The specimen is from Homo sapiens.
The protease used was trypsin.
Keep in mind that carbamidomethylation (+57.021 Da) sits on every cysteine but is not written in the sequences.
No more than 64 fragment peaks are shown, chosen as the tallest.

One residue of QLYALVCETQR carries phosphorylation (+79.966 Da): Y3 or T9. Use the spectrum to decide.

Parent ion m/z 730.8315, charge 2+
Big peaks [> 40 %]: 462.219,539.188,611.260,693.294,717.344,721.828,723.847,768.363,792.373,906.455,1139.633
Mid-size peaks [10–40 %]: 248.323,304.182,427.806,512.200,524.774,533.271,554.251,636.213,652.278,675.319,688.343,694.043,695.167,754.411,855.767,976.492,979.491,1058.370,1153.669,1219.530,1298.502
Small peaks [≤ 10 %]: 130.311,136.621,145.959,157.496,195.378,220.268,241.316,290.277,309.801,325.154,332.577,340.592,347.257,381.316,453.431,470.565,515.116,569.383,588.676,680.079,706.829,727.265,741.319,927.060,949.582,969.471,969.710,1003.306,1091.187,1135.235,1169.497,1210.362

Y3 bears the modification, and the peptide is QLY(+79.97)ALVCETQR. What is seen for y5 at 693.294, b6 at 768.363 and y6 at 792.373 fits Y3 and does not fit T9.

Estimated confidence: 0.99
Peak annotations: 533.271 -> y4, 539.188 -> b4-NH3, 652.278 -> b5-NH3, 693.294 -> y5, 721.828 -> prec-H2O++, 768.363 -> b6, 792.373 -> y6, 976.492 -> y8, 1219.530 -> y9